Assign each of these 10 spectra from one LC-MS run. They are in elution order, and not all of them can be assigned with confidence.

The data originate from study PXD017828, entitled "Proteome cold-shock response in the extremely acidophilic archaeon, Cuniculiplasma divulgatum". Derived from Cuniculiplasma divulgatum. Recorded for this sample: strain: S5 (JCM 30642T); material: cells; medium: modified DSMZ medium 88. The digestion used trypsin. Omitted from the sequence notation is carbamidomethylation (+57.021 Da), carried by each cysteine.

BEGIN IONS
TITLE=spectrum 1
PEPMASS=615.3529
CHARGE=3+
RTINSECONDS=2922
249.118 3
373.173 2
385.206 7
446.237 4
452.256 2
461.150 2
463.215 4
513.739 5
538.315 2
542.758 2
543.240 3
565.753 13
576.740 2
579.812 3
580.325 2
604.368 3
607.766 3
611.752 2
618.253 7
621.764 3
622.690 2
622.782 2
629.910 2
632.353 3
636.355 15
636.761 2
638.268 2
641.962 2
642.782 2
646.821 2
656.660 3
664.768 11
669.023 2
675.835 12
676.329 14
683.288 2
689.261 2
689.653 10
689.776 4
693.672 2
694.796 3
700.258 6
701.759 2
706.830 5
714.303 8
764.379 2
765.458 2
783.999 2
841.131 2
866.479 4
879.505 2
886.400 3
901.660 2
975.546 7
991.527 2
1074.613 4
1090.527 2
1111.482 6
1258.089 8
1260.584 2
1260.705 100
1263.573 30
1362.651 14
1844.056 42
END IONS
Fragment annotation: 452.256 is y4 | 765.458 is y7 +SII | 879.505 is y8 +N | 538.315 is b5 | 866.479 is b9 | 1074.613 is y11-H2O
Peptide: VRPANTLGGVNSIIAHPK 90%

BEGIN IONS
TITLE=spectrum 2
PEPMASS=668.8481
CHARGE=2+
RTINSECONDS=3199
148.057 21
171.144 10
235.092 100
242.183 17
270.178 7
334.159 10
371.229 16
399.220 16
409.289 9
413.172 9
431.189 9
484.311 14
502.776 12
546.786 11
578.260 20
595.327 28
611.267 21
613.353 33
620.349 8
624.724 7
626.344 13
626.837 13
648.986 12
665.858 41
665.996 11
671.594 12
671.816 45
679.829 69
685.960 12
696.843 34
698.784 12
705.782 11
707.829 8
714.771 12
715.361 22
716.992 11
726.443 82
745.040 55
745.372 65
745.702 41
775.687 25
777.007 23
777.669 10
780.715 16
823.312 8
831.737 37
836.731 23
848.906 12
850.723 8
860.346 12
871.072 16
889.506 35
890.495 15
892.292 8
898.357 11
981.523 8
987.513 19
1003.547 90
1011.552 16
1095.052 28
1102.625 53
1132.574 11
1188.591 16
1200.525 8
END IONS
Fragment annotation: 611.267 is y5 | 484.311 is b5 | 613.353 is b6 +E | 726.443 is b7 +L
Peptide: VISIAELDSDFK 75%; or another sequence or form 25%

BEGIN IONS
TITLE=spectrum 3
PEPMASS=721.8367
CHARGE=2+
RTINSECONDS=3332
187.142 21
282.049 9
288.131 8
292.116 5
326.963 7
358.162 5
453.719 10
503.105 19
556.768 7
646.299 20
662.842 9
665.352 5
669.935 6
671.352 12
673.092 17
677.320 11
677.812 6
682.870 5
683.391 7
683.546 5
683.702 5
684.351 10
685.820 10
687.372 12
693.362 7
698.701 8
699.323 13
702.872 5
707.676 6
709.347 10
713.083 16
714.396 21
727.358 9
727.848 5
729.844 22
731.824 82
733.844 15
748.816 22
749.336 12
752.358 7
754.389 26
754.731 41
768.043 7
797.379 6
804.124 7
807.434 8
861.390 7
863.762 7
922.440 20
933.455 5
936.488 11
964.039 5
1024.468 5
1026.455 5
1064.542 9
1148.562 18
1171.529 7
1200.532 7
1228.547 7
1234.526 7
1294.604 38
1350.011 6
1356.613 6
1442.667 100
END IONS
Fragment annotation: 646.299 is y5 | 922.440 is y7 +YL | 1200.532 is y9 +DY | 358.162 is b3 +LED | 797.379 is b6 +YYL | 1442.667 is prec
Peptide: LEDYYLPNEMR 90%

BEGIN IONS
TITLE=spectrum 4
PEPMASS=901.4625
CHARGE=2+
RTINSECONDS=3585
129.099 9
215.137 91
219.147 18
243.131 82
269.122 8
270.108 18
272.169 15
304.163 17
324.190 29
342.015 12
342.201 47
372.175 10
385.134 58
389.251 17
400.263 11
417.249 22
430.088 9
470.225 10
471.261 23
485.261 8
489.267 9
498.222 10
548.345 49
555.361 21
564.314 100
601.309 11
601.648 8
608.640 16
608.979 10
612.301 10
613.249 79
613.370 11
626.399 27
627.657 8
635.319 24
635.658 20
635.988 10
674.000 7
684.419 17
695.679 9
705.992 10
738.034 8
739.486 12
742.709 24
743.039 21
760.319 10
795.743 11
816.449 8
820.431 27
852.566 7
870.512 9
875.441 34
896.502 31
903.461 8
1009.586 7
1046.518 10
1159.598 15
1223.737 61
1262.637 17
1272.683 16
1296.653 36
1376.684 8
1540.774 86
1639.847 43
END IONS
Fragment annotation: 1046.518 is y10 | 1159.598 is y11 +I | 1272.683 is y12 +L | 1540.774 is b15
Peptide: ESEAILIINGGENSLDK 85%; or another sequence or form 15%

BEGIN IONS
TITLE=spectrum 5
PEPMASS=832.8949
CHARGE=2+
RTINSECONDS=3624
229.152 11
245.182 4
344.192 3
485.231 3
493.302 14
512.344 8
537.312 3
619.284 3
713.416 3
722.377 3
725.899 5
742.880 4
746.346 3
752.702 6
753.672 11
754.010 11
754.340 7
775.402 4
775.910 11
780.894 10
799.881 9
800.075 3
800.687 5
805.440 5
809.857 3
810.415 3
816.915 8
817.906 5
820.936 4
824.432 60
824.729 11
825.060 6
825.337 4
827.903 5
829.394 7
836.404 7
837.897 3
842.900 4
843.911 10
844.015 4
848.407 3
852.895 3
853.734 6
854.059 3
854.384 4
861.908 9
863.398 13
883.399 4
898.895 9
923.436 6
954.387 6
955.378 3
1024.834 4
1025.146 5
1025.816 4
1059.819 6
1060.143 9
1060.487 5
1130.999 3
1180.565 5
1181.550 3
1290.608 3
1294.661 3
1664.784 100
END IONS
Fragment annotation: 825.337 is y7 | 954.387 is y8 +E | 1180.565 is y10 +LI | 485.231 is b5 | 1664.784 is prec
Peptide: ANEGILIEGFESDDR 60%; or another sequence or form 40%

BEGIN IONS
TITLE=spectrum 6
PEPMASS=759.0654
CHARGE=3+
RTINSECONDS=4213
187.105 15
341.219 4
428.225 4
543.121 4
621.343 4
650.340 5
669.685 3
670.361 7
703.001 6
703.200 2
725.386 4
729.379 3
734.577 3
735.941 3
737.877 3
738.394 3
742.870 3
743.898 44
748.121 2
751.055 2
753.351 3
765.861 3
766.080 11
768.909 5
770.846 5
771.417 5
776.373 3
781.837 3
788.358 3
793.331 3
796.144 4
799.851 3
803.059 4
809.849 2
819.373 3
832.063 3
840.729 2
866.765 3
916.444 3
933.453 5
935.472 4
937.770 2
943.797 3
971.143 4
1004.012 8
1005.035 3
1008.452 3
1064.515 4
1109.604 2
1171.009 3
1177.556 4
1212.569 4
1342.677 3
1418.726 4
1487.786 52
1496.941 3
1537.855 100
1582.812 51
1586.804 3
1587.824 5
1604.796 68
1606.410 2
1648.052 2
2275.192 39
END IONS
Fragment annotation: 621.343 is y5 | 670.361 is y12²⁺ | 742.870 is b14²⁺ | 2275.192 is prec
Peptide: AVVPIMTHSLQYGSGIFEGIR 60%; or another sequence or form 40%

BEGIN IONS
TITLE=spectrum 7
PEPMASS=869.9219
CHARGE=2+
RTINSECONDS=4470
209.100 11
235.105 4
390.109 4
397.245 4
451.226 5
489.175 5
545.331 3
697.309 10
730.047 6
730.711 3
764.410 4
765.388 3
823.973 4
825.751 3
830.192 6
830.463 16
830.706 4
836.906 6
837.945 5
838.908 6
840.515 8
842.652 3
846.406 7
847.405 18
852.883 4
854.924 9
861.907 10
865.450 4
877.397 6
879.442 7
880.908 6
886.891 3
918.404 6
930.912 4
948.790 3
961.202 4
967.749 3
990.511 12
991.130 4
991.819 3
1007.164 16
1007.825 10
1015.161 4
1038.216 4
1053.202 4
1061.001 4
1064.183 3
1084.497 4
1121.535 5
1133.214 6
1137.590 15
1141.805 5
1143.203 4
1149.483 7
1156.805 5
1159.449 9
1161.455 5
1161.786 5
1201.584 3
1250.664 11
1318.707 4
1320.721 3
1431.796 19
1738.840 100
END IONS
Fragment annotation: 764.410 is y6 | 990.511 is y8 +PE | 1137.590 is y9 +F | 1250.664 is y10 +I | 390.109 is b3 +NCD | 489.175 is b4 +V | 1738.840 is prec
Peptide: NCDVIFPEEIFLDK 90%

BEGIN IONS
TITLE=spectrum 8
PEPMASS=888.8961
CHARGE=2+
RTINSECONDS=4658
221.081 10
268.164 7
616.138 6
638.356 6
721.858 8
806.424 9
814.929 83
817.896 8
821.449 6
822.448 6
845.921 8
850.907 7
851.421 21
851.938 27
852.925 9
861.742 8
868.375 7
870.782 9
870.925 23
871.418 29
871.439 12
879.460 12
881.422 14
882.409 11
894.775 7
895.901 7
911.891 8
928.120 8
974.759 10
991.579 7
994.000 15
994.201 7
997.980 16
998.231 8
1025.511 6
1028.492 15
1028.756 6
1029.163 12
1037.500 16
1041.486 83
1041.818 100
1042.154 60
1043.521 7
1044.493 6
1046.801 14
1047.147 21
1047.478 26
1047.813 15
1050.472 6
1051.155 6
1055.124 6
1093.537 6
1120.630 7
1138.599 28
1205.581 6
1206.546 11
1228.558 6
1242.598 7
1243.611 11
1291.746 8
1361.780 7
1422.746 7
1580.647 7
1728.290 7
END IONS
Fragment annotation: 881.422 is y8 | 1028.492 is y9 +F
Peptide: DDNFGSIFPFGFNDGK 60%; or another sequence or form 40%

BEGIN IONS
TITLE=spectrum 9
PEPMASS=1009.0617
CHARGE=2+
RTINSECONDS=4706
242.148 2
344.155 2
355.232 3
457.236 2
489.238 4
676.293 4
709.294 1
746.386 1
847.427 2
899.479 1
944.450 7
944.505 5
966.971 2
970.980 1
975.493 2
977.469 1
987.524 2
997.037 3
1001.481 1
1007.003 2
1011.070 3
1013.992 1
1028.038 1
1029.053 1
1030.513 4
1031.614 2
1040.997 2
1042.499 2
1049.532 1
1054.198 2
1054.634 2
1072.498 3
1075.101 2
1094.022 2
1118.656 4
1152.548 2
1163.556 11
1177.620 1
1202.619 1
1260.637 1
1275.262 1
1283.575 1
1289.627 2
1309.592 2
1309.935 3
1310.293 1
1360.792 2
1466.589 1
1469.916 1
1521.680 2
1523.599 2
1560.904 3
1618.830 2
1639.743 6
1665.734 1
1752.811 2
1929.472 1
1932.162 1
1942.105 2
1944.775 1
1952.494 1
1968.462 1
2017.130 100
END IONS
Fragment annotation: 1031.614 is y9 | 1118.656 is y10 +S | 1360.792 is y12 +EL | 1560.904 is y14 +TV | 344.155 is b3 +TNQ | 457.236 is b4 +I | 899.479 is b8 | 2017.130 is prec
Peptide: TNQITVELSPLAVVLYEK 90%

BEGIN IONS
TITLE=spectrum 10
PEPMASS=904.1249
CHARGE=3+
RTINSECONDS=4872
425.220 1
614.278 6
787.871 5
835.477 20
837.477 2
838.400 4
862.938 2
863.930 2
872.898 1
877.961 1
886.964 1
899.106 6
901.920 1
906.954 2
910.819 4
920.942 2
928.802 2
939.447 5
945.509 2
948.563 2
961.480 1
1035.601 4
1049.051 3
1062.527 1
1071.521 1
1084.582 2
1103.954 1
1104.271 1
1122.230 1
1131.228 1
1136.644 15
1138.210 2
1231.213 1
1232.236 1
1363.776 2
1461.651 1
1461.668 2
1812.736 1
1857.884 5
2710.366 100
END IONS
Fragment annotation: 425.220 is y3 +MFK | 835.477 is y7 | 948.563 is y8 +I | 1035.601 is y9 +S | 1136.644 is y10 +T | 1363.776 is y12 +NI | 1049.051 is y19²⁺ | 614.278 is b6 | 939.447 is b9 +PEV | 1461.651 is b14 | 877.961 is y16-NH3²⁺ | 1857.884 is b18-H2O | 2710.366 is prec
Peptide: VDVDANPEVSSSFNITSIPTVIMFK 90%